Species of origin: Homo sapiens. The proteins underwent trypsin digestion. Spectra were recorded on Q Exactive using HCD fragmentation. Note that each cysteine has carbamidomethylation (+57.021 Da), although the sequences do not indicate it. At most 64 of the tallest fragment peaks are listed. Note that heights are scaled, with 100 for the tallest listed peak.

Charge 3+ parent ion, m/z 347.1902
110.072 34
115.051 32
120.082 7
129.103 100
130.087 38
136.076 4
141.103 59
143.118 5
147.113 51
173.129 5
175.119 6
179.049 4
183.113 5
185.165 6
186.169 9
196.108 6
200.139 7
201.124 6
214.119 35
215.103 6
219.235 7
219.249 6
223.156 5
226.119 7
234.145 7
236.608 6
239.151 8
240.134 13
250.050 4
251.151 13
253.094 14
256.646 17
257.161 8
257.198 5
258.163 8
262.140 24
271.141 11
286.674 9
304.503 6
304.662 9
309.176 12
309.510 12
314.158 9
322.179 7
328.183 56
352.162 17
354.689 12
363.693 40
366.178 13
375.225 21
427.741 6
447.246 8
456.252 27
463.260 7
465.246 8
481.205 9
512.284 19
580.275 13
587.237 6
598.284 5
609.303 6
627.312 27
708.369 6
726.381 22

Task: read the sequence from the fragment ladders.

A precursor at m/z 347.1902 with charge 3+ means a neutral mass of 1038.549 Da.

y ladder, read from the C-terminal end, beginning with water plus a proton (19.018):
y1 147.113: +128.095 = K
y2 262.140: +115.027 = D
y3 375.225: +113.085 = L/I
y4 512.284: +137.059 = H
y5 627.312: +115.028 = D
y6 726.381: +99.069 = V
Remainder from the last y ion to MH+: 313.18 = an unresolved gap

Result: {313.18}VDHLDK, incomplete where a mass is shown. Each L may be isoleucine.

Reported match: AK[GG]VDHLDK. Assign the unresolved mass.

Gap 313.18 -> AK[GG] (313.175)
Its calculated mass is 1038.546 Da, and the precursor gives 1038.549.

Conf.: confident
Annotated peaks: imm. H (110.072), y1-H2O (129.103), y1-NH3 (130.087), y1 (147.113), y4^2 (256.646), y2 (262.140), y5^2 (314.158), VDH internal (352.162), y6-H2O^2 (354.689), y6^2 (363.693), DHL internal (366.178), y3 (375.225), VDHL internal (465.246), DHLD internal (481.205), y4 (512.284), y5-H2O (609.303), y5 (627.312), y6-H2O (708.369), y6 (726.381)